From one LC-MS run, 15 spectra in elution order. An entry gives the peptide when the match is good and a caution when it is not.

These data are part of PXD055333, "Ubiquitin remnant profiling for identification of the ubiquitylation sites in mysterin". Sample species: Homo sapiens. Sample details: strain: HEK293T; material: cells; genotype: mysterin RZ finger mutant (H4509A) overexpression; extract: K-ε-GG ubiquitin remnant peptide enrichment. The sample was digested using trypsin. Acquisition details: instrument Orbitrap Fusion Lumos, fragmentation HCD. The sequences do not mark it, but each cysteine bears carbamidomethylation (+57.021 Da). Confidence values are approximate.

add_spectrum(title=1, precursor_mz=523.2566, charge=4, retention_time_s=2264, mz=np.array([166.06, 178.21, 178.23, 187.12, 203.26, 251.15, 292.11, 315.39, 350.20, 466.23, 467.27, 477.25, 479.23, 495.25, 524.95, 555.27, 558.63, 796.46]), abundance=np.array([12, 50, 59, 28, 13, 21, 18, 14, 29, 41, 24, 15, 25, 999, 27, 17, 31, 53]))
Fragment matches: no assignments
Call: none found
Neutral mass: 2088.997 Da

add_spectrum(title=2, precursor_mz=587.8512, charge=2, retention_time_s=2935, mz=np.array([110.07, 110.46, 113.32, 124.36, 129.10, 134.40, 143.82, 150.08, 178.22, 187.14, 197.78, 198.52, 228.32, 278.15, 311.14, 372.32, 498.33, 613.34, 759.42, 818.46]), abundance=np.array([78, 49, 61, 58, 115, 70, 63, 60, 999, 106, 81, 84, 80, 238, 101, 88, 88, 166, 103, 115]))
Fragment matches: no assignments
Call: none found
Neutral mass: 1173.688 Da

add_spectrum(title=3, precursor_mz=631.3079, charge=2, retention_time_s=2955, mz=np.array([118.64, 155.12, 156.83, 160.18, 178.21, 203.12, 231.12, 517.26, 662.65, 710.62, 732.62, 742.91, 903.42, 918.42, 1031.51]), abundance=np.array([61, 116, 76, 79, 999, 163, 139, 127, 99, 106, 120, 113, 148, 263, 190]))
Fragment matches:
203.12 → a(2)
231.12 → b(2)
517.26 → y(5)
918.42 → y(9)
1031.51 → y(10)
Call: VMLGETNPADSK 90%
Matched intensity: 32% | Neutral mass: 1260.601 Da | Order not shown by the fragments: V1-M2, G4-N7, P8-K12

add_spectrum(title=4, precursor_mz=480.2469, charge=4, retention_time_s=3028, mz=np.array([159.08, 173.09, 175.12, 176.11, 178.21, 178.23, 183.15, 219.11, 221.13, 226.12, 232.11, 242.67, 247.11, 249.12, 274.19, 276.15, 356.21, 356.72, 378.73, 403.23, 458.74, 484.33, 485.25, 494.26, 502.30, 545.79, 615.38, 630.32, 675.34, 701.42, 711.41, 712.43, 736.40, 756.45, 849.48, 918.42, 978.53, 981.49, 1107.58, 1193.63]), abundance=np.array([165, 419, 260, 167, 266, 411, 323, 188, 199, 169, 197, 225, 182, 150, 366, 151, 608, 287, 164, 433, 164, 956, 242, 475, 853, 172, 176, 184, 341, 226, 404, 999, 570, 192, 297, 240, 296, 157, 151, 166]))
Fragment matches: no assignments
Call: no peptide assigned
Neutral mass: 1916.958 Da

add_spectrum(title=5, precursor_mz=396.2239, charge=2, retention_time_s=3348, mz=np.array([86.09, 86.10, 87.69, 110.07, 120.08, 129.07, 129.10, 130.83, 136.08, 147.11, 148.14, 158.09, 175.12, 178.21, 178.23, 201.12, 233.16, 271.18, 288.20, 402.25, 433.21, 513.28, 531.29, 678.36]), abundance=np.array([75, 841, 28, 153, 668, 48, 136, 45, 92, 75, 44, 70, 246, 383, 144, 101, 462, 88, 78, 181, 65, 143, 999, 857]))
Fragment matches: no assignments
Call: no reliable match
Neutral mass: 790.433 Da

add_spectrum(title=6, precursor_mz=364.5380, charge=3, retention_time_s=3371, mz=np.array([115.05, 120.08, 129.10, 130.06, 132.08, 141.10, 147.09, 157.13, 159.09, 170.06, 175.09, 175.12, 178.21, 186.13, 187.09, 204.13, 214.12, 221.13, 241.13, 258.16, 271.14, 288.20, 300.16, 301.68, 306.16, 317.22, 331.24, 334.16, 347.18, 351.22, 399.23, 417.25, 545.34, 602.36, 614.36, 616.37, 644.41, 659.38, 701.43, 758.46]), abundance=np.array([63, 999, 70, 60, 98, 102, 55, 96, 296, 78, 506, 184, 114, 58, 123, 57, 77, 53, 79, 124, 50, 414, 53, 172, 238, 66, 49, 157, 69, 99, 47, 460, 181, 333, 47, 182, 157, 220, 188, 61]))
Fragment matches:
120.08 → immonium F
159.09 → immonium W
175.12 → y(1)
288.20 → y(2)
306.16 → a(2)
334.16 → b(2)
399.23 → y(3)-H2O
417.25 → y(3)
659.38 → y(4)
758.46 → y(5)
Call: FWVK[GG]ELR 90%
Matched intensity: 47% | Neutral mass: 1090.592 Da | Order not shown by the fragments: F1-W2

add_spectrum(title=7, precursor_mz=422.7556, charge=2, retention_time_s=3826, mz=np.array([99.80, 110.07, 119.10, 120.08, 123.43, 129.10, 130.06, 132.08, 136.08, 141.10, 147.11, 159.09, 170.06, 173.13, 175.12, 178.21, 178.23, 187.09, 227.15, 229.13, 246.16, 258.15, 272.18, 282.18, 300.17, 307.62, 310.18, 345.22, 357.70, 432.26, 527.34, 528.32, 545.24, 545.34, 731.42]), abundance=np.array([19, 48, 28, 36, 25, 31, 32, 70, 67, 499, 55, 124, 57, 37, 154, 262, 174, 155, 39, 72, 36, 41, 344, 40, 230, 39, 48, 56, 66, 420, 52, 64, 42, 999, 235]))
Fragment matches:
159.09 → immonium W
175.12 → y(1)
229.13 → y(2)-NH3
246.16 → y(2)
258.15 → internal SVA
272.18 → a(2)
300.17 → b(2)
345.22 → y(3)
357.70 → y(6)-NH3^2
432.26 → y(4)
528.32 → y(5)-NH3
545.34 → y(5)
731.42 → y(6)
Call: LWISVAR 98%
Matched intensity: 61% | Neutral mass: 843.497 Da | Order not shown by the fragments: none

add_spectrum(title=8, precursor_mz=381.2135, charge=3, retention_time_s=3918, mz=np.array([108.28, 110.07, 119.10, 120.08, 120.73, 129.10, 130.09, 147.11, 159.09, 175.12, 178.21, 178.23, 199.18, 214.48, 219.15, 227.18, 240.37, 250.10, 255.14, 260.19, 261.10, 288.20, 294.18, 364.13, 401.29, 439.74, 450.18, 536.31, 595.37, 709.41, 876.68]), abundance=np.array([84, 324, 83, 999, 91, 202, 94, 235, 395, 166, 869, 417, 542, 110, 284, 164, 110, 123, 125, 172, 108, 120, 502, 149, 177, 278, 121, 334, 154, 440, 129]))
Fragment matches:
110.07 → immonium H
120.08 → immonium F
159.09 → immonium W
175.12 → y(1)
199.18 → internal LL-CO
219.15 → a(2)
227.18 → internal LL
288.20 → y(2)
401.29 → y(3)
439.74 → y(7)-NH3^2
595.37 → y(5)
709.41 → y(6)
Call: FVWNGHLLR 85%
Matched intensity: 50% | Neutral mass: 1140.619 Da | Order not shown by the fragments: F1-W3, G5-H6

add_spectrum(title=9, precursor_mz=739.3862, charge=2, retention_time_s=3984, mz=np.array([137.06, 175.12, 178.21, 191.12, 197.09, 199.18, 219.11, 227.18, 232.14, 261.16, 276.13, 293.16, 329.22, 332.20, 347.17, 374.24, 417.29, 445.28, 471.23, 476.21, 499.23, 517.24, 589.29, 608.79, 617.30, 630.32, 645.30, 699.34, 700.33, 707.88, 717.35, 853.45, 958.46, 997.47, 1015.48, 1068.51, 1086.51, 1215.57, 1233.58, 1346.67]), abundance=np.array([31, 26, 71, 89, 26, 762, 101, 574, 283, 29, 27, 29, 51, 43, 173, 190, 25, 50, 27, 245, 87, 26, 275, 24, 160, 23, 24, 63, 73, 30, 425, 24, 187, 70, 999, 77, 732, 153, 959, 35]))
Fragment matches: no assignments
Call: unassigned
Neutral mass: 1476.758 Da

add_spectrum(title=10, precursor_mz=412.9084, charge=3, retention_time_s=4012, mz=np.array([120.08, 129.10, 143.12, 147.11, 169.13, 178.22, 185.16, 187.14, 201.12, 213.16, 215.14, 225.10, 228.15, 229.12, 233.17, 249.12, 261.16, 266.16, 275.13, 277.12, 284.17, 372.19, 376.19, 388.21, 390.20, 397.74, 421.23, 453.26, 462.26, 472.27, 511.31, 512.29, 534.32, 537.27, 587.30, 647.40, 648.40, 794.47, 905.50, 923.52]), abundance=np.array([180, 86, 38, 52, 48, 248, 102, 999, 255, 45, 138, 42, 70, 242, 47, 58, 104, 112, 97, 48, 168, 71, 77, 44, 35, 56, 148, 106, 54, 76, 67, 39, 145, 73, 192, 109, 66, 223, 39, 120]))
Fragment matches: no assignments
Call: unknown
Neutral mass: 1235.703 Da

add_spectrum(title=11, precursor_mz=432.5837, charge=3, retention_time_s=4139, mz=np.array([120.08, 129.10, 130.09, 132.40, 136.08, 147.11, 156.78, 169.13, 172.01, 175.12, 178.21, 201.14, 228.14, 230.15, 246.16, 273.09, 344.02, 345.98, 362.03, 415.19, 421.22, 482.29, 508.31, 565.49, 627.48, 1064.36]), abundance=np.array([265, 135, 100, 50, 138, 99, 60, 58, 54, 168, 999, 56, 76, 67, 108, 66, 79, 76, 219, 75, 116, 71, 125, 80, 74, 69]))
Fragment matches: no assignments
Call: unassigned
Neutral mass: 1294.729 Da

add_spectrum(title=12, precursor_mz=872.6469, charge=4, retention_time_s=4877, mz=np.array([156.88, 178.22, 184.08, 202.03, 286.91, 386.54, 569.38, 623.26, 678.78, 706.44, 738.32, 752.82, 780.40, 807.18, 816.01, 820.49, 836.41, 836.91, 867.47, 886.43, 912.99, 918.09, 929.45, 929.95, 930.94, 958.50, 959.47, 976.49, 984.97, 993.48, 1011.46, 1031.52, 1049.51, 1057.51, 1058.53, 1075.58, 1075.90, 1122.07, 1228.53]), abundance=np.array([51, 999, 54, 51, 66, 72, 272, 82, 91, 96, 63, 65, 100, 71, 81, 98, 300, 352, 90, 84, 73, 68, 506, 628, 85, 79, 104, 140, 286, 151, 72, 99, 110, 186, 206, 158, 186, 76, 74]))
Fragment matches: no assignments
Call: unidentified
Neutral mass: 3486.558 Da

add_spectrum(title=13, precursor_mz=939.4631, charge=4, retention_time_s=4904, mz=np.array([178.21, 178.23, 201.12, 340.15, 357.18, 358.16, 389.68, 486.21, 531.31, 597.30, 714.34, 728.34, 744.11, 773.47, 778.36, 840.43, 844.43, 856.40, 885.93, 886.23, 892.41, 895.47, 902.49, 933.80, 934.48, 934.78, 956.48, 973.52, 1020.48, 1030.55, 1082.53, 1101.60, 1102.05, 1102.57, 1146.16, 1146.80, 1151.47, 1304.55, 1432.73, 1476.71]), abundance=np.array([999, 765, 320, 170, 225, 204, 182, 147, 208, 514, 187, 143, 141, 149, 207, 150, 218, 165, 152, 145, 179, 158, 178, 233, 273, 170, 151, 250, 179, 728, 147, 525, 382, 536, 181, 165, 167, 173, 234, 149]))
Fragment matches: no assignments
Call: not identified
Neutral mass: 3753.823 Da

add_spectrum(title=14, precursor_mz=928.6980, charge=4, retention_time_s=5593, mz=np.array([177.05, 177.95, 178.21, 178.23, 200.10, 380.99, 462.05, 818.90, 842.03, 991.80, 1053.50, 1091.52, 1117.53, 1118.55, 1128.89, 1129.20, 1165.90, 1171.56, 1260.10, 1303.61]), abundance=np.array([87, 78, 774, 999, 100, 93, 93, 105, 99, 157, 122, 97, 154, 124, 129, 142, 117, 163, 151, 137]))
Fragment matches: no assignments
Call: no peptide assigned
Neutral mass: 3710.763 Da

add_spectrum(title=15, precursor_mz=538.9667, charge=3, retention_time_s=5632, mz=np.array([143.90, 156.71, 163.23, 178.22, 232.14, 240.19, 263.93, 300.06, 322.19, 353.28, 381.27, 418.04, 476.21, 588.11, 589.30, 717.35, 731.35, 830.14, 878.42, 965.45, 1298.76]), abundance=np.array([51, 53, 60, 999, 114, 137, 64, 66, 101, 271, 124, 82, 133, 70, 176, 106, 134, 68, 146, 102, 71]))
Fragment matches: no assignments
Call: unassigned
Neutral mass: 1613.878 Da